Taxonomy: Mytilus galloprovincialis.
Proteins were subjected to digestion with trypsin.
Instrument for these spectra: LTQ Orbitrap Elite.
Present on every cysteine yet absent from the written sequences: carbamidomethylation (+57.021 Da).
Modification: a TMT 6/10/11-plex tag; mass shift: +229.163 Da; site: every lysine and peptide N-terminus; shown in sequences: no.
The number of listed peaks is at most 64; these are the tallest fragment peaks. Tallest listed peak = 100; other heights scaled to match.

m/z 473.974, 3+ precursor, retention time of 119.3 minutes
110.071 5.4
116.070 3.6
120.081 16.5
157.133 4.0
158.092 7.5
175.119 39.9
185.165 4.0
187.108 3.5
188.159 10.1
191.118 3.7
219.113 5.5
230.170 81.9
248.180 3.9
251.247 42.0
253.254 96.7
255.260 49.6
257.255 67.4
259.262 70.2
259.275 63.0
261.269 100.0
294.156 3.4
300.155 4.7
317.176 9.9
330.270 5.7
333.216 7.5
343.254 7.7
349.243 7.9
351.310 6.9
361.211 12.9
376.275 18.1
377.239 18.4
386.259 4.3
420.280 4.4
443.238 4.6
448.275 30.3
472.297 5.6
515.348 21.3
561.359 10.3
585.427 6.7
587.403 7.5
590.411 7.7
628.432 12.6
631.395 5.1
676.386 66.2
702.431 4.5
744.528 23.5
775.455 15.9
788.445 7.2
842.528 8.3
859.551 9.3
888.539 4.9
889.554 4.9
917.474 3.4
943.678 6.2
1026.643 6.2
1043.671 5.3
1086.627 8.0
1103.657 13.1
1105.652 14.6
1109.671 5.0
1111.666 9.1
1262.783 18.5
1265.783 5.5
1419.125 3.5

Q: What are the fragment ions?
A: cleaved tag (230.170), b4+ (676.386), y1+ (175.119), b2+ (448.275), y4+ (744.528), y2-NH3+ (515.348), b1+ (377.239), immonium F (120.081), b5+ (775.455), y3-NH3+ (628.432), b3+ (561.359), y5+ (859.551), y5-NH3+ (842.528), a1+ (349.243), y1-NH3+ (158.092), y7-NH3+ (1026.643), y7+ (1043.671), b6+ (888.539), int AID (300.155), a2+ (420.280)

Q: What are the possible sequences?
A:
* FAIDVLKR, probability 0.99

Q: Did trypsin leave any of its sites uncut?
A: No cut occurred after K7, so the count is 1.